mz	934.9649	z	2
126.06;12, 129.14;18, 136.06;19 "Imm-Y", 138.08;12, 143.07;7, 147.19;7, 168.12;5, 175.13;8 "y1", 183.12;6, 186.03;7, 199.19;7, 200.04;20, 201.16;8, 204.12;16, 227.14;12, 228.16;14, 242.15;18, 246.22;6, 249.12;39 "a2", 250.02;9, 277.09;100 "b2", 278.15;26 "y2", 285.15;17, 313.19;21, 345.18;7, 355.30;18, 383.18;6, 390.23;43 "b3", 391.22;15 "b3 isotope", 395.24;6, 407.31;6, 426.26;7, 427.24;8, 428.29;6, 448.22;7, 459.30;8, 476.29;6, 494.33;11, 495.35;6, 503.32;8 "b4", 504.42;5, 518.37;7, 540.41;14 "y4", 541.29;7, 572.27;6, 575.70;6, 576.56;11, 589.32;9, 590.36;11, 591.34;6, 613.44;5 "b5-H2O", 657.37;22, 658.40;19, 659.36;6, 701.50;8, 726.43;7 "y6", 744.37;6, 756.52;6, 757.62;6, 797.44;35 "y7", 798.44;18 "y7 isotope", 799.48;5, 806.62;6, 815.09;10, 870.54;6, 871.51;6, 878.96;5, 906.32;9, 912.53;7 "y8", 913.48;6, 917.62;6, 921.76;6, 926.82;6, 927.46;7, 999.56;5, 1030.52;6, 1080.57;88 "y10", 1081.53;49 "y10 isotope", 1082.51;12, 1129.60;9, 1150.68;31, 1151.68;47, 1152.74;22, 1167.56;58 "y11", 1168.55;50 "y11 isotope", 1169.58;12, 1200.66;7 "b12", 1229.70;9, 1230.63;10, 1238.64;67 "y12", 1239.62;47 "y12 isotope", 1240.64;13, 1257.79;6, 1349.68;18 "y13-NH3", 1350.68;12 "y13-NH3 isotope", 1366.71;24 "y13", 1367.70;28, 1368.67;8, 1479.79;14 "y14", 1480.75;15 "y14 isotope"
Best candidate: LYILQASPADAGEYVCR (0.99)
Modified residues: none
Elemental formula: C83H129N21O26S
Precursor mass error: +0.8 ppm
Share of listed intensity explained: 51%
Bond coverage: 13 of 16
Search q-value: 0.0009
Species: Mus musculus
Observed mass: 1867.915 Da
Residues whose order the peaks leave open: L1-Y2, P8-A9, Y14-V15

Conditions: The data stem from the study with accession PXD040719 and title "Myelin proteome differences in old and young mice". Derived from Mus musculus. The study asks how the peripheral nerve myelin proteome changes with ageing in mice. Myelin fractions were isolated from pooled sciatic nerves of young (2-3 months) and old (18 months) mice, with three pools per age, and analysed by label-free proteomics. Recorded for this sample: strain: C57BL/6J; material: sciatic nerve myelin fraction (pooled nerves); extract: myelin isolated by sucrose gradient ultracentrifugation. Digested with trypsin. Spectra were acquired by HCD fragmentation; the instrument was Orbitrap Fusion Lumos. Expect fragment mass errors of up to 0.5 m/z.